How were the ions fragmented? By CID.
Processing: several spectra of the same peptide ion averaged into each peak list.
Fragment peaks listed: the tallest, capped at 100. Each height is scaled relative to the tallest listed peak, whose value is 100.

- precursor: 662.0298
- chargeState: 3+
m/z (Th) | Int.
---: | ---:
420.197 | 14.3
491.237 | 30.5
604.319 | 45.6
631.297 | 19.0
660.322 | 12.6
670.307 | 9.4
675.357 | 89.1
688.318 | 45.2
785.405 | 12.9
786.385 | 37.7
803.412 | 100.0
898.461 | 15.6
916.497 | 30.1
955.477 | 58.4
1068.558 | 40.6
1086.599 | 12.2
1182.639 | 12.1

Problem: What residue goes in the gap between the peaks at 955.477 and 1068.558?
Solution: The gap is 113.081, which matches leucine or isoleucine (L/I), residue mass 113.084.

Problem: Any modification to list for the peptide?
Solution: No, none to report.

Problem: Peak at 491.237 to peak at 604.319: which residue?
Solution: Spacing 113.082 -> leucine or isoleucine (L/I), residue mass 113.084.

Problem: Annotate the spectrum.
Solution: 420.20 is y(4), 491.24 is y(5) +A, 604.32 is y(6) +I, 675.36 is y(7) +A, 803.41 is y(8) +Q, 916.50 is y(9) +L, 1086.60 is y(11) +GL, 631.30 is b(6), 688.32 is b(7) +G, 898.46 is b(9) +PL, 955.48 is b(10) +G, 1068.56 is b(11) +L, 785.41 is y(8)-18, 786.39 is y(8)-17, 1182.64 is y(12)-17, 670.31 is b(7)-18, 660.32 is a(7)

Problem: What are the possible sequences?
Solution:
* IGPEYAGPLGLLQAIADGTK [99%]

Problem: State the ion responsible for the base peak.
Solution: The ion at m/z 803.412 is y(8), corresponding to the last 8 residues (QAIADGTK), charge 1+.

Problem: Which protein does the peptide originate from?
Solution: NAD(P)H-quinone oxidoreductase subunit 1, chloroplastic (ndhA, P25706), residues 61 to 80.

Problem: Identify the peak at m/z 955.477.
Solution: m/z 955.477 = b(10); the first 10 residues (IGPEYAGPLG), charge 1+.